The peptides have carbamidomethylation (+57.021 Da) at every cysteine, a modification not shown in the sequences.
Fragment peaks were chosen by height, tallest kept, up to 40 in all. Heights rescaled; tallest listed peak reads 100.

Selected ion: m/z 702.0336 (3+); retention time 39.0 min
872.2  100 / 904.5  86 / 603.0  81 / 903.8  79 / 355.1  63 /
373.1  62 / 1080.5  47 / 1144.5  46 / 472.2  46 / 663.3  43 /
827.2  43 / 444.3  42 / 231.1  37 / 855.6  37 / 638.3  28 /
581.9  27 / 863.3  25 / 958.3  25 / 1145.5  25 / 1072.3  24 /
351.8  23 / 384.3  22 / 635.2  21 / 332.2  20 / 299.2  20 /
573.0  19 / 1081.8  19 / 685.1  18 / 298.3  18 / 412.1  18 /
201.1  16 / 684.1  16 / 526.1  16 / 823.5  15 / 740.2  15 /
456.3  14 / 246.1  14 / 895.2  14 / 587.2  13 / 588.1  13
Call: AIIPSNINHPESEPM[Oxidation]IIGR (90%)
Mods: oxidation on M15
Calculated monoisotopic mass: 2103.0783 Da
Matched intensity: 27%
Bond coverage: 5 of 18
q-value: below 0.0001
Protein match: Phosphomethylpyrimidine synthase (thiC, P45740)
Measured neutral mass: 2103.079 Da
Identified fragments: 298.3 b3, 351.8 y6++, 573.0 y10++, 587.2 y5-H2O, 603.0 y16+++, 823.5 b8, 855.6 y15++, 903.8 y16++, 1144.5 y10, 1145.5 y10 isotope

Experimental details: Species sampled: Bacillus subtilis subsp. subtilis NCIB 3610 = ATCC 6051 = DSM 10. Sample conditions: strain: NCIB 3610; material: pellicle biofilm cells; time: 32 h. Peptides were generated by digestion with trypsin. Fragmentation method: HCD. Expect fragment mass errors of up to 0.5 m/z.